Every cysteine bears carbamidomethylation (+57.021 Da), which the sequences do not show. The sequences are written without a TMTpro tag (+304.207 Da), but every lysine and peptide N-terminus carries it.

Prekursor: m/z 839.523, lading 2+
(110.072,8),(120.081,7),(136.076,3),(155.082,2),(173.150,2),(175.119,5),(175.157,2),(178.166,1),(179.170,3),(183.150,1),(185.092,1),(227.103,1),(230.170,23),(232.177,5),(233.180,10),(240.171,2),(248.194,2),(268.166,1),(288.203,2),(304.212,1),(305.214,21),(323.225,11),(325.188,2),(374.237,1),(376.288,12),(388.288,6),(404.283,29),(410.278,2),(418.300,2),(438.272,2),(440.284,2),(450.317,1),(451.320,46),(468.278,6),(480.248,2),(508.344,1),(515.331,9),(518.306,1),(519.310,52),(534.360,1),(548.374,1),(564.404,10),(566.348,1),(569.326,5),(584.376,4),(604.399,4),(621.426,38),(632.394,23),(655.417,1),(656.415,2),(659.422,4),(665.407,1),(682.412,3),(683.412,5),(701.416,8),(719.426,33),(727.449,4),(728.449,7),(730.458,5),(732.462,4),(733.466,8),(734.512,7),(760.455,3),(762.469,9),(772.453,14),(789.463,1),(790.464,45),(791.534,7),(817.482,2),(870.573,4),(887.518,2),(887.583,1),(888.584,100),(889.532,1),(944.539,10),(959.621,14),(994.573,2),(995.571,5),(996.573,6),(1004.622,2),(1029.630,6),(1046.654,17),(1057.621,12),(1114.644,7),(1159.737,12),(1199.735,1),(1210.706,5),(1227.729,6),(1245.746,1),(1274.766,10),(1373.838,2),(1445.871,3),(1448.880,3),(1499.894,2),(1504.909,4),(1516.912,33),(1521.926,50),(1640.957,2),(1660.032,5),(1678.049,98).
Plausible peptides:
1. VDISAPGIGLK | 99%
Modifications: only the fixed ones | Formula: C64[13C]14H134N14[15N]4O21 | Intensity explained: 68% | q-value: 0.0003 | From protein: LOW QUALITY PROTEIN: neuroblast differentiation-associated protein AHNAK-like (LOC103063636, A0A9F5N5L0) | Position in protein: 52-62 | Organism: Python bivittatus | Precursor neutral mass: 1677.031 Da | Residues the ladder does not order: none
Peaks accounted for:
y6	888.584
precursor	1678.049
b2	519.310
y1	451.320
b5	790.464
y3	621.426
b4	719.426
b1	404.283
b3	632.394
whole tag	305.214
y8	1046.654
y7	959.621
b5-18	772.453
a1	376.288
b8	1057.621
y9	1159.737
y2	564.404
b7	944.539
y10	1274.766
a5	762.469
b4-18	701.416
y5	791.534
b9	1114.644
y4	734.512
b10	1227.729
y8-17	1029.630
a3	604.399
internal PG	155.082
internal PGIGL	438.272
internal PGIG	325.188
b6	887.518
internal PGI	268.166
a10	1199.735

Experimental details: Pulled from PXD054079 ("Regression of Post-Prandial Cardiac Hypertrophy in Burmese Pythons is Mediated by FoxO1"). Origin (species): Python bivittatus. Conditions of this sample: material: heart ventricle tissue; mixed: pooled feeding timepoints (TMT multiplex). Digestion protease: trypsin. MS used: Q Exactive HF-X. Fragment m/z values are singly charged equivalents where a charge could be assigned, and as recorded otherwise.